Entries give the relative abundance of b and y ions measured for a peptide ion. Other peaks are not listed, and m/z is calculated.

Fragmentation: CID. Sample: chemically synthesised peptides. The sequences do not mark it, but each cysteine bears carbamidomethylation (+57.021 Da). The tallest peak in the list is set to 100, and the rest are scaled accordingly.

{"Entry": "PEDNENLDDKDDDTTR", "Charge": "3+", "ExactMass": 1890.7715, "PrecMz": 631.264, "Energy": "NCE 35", "Mz": [1080.444, 1042.396, 965.417, 927.369, 897.867, 859.337, 850.390, 833.345, 812.342, 775.832, 758.290, 722.295, 718.810, 700.776, 699.258, 654.289, 643.263, 607.268, 597.268, 585.215, 540.726, 492.241, 483.212, 456.173, 425.699, 377.214, 361.651, 342.130, 227.103], "height": [4, 7, 7, 20, 44, 2, 6, 100, 4, 9, 16, 33, 7, 8, 6, 16, 6, 20, 9, 11, 13, 13, 53, 3, 20, 17, 3, 6, 7], "annotation": ["y9", "b9", "y8", "b8", "y15^2+", "b15^2+", "y7", "y14^2+", "b7", "y13^2+", "b13^2+", "y6", "y12^2+", "b12^2+", "b6", "y11^2+", "b11^2+", "y5", "y10^2+", "b5", "y9^2+", "y4", "y8^2+", "b4", "y7^2+", "y3", "y6^2+", "b3", "b2"]}

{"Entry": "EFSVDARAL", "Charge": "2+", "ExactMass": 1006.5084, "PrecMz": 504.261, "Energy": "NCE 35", "Mz": [876.421, 805.384, 731.405, 644.373, 578.246, 545.304, 463.219, 439.740, 438.714, 430.277, 366.206, 364.150, 359.240, 322.690, 277.118, 203.139], "height": [1, 1, 21, 11, 2, 100, 3, 5, 4, 38, 10, 2, 17, 1, 6, 5], "annotation": ["b8", "b7", "y7", "y6", "b5", "y5", "b4", "y8^2+", "b8^2+", "y4", "y7^2+", "b3", "y3", "y6^2+", "b2", "y2"]}

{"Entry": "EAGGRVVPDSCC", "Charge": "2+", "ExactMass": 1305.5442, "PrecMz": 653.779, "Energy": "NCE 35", "Mz": [1128.510, 968.480, 881.448, 836.328, 737.259, 669.368, 638.191, 589.258, 570.299, 564.759, 553.740, 541.138, 426.111, 339.079], "height": [5, 3, 4, 3, 4, 81, 100, 2, 4, 6, 3, 2, 3, 3], "annotation": ["b11", "b10", "b9", "y7", "y6", "b7", "y5", "y11^2+", "b6", "b11^2+", "y10^2+", "y4", "y3", "y2"]}

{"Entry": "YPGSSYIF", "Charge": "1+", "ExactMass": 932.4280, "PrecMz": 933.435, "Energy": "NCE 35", "Mz": [770.372, 768.356, 655.272, 492.209, 405.177, 318.145], "height": [17, 100, 36, 13, 7, 3], "annotation": ["y7", "b7", "b6", "b5", "b4", "b3"]}

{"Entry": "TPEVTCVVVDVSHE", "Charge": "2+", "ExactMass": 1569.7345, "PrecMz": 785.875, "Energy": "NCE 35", "Mz": [1423.689, 1372.641, 1286.630, 1243.599, 1199.598, 1144.530, 1100.529, 1043.483, 985.502, 886.434, 883.452, 735.351, 712.348, 688.297, 686.824, 685.315, 622.303, 586.247, 572.769, 528.266, 522.245, 471.220, 442.230, 427.219, 392.695, 372.151, 328.150, 285.119], "height": [3, 14, 3, 23, 12, 100, 16, 51, 26, 31, 25, 47, 62, 15, 31, 55, 6, 52, 9, 9, 3, 22, 1, 22, 1, 18, 13, 8], "annotation": ["b13", "y12", "b12", "y11", "b11", "y10", "b10", "y9", "b9", "b8", "y8", "y13^2+", "b13^2+", "b6", "y12^2+", "y6", "y11^2+", "y5", "y10^2+", "b5", "y9^2+", "y4", "y8^2+", "b4", "y7^2+", "y3", "b3", "y2"]}